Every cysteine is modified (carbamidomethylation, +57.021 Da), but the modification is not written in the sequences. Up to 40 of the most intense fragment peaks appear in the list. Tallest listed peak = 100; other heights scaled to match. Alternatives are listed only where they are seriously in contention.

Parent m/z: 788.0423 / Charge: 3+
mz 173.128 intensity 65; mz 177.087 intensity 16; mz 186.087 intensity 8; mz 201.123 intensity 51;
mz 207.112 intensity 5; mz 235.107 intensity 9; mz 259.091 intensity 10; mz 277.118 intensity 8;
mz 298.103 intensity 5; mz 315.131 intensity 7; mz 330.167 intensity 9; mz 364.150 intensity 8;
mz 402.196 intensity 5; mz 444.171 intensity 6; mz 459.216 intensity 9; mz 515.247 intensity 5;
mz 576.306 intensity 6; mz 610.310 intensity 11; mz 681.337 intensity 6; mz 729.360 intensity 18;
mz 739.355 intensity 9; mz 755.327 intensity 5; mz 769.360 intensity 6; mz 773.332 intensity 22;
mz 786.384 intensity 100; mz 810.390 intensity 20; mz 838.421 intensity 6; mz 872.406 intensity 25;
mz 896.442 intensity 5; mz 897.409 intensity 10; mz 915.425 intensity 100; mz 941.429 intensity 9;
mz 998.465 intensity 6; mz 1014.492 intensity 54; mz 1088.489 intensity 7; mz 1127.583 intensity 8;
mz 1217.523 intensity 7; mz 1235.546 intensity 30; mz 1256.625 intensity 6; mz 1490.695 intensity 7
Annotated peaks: {"y8": 786.384, "y9": 915.425, "a2": 173.128, "y10": 1014.492, "b2": 201.123, "b11": 1235.546, "b8": 872.406, "b7": 773.332, "y7": 729.360, "y2": 177.087, "internal EE": 259.091, "y9-H2O": 897.409, "b3": 330.167, "internal SF": 235.107, "b9-H2O": 941.429, "y11": 1127.583, "internal FE": 277.118, "internal SFE": 364.150, "internal GQ": 186.087, "internal EGQ": 315.131, "b11-H2O": 1217.523, "b10-H2O": 1088.489, "y12": 1256.625, "y8-NH3": 769.360, "internal EEGQ": 444.171, "y4": 402.196, "internal SF-CO": 207.112, "b7-H2O": 755.327}
Peptide call: SLEEGQEVSFEIVEGNRGPQAS
Est. probability: 0.99
Lower-ranked matches: none found
Modified residues: none | Elemental formula: C99H156N28O39 | Matched intensity: 87% | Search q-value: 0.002 | Protein: Cold shock protein CspD (cspD, P51777) | Position in protein: 40-61 | Cleavage: one end was not made by the enzyme | Order taken from the database: S1-L2, E4-E7, S9-F10, N16-G18, P19-Q20, A21-S22

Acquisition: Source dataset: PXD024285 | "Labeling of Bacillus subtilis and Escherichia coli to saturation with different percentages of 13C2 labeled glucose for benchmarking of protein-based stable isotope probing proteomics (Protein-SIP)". Species listed for the study: Escherichia coli and Bacillus subtilis subsp. subtilis 6051-HGW. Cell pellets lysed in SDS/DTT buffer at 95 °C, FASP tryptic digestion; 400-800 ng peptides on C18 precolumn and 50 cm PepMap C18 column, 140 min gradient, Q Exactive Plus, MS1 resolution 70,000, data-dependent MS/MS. enzyme=trypsin. MS/MS on Q Exactive Plus, fragmentation by HCD.